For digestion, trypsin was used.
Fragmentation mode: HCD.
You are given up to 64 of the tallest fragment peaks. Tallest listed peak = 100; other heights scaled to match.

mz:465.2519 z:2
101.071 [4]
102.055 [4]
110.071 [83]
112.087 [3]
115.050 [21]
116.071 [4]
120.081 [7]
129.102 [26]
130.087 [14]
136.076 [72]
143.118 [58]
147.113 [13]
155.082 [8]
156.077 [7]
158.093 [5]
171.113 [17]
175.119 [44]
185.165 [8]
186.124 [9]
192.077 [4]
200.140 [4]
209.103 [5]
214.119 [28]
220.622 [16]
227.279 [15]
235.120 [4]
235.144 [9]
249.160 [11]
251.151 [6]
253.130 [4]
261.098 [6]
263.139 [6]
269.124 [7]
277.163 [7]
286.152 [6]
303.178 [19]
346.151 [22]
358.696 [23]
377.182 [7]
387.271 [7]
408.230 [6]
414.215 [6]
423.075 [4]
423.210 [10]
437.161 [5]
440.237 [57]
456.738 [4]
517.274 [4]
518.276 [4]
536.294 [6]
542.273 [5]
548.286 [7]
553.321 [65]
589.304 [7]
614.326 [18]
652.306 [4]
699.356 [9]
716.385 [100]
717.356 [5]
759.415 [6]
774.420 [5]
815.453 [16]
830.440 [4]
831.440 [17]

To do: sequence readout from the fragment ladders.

The precursor m/z of 465.2519 at charge 2+ translates to a neutral mass of 928.489 Da.

y series from the C-terminal end, starting value H2O + H+ (19.018):
y1 175.119: +156.101 = R
y2 303.178: +128.059 = Q
y3 440.237: +137.059 = H
y4 553.321: +113.084 = L/I
y5 716.385: +163.064 = Y
y6 815.453: +99.068 = V
Last y ion to whole peptide (MH+): 114.04 = maybe N, or G + G

b ions: N-terminus first, starting mass one proton (1.007):
b 115.050: +114.043 = maybe N, or G + G
b 214.119: +99.069 = V
b 377.182: +163.063 = Y

The steps fix [114.043]VYLHQR, where a mass stands for residues that they leave open. Read L as L or I.

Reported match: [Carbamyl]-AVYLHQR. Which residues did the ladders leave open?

114.043: [Carbamyl]-A, 114.043 by calculation
Calculated mass 928.488 Da; observed 928.489 Da.

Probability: 90%
Peak identities:
101.071 → Q immonium
110.071 → H immonium
112.087 → R-NH3 immonium
115.050 → b1
136.076 → Y immonium
158.093 → y1-NH3
175.119 → y1
186.124 → a2
214.119 → b2
235.144 → int VY-CO
251.151 → int LH
263.139 → int VY
277.163 → y4²⁺
286.152 → y2-NH3
303.178 → y2
358.696 → y5²⁺
377.182 → b3
408.230 → y6²⁺
414.215 → int YLH
423.210 → y3-NH3
440.237 → y3
456.738 → p-NH3²⁺
536.294 → y4-NH3
542.273 → int YLHQ
553.321 → y4
699.356 → y5-NH3
716.385 → y5
815.453 → y6